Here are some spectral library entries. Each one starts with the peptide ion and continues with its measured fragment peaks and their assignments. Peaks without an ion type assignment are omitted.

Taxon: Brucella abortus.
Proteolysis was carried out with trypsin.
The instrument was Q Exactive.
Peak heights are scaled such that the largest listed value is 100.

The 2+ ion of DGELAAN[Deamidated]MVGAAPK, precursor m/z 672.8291
(129.103, 11) y1-H2O|(147.114, 12) y1|(157.134, 7) internal LA-CO|(185.129, 18) internal LA|(187.072, 19) internal GE|
(226.155, 7) y2-H2O|(243.135, 10) internal EL|(244.166, 49) y2|(284.087, 24) b3-H2O|(300.156, 8) internal GEL|
(302.099, 100) b3|(315.203, 10) y3|(443.263, 23) y5|(542.327, 21) y6|(788.401, 57) y8|
(859.435, 89) y9|(930.474, 66) y10
Estimated confidence: fairly confident, 95%